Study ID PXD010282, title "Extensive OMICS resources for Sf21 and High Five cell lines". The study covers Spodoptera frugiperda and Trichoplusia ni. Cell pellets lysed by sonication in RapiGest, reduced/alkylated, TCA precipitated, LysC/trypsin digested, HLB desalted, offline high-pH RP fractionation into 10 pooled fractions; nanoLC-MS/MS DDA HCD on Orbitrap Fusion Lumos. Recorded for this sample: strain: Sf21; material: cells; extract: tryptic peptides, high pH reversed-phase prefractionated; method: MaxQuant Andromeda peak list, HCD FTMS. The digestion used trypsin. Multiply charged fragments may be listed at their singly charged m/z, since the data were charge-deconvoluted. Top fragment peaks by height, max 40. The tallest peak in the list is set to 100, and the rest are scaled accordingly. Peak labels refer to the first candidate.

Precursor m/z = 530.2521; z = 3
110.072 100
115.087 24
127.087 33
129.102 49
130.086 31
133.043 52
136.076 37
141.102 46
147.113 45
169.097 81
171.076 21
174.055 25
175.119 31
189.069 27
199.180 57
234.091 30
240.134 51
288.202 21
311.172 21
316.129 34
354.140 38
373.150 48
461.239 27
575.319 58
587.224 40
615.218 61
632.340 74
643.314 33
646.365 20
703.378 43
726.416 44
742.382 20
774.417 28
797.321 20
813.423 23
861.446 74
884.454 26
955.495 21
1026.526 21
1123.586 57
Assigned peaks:
y1 147.113
y4 575.319
y5 632.340
y6 703.378
y7 774.417
y8 861.446
b5 615.218
y1-18 129.102
y1-17 130.086
y3-17 461.239
b7-18 797.321
a1 133.043
a2 234.091
a5 587.224
internal-PW[Dioxidation] 316.129
internal-TDH 354.140
internal-GPW[Dioxidation] 373.150
immonium H 110.072
Putative peptide: C[Carbamidomethyl]TTDHISAAGPW[Dioxidation]LK, 0.85 / anything else, 0.15
Elemental formula: C68H105N19O23S
Calculated monoisotopic mass: 1587.7351 Da
Mass error: -0.4 ppm
Share of listed intensity explained: 54%
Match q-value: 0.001
Neutral mass: 1587.734 Da
Stretches of unproven order: C1-H5, P11-L13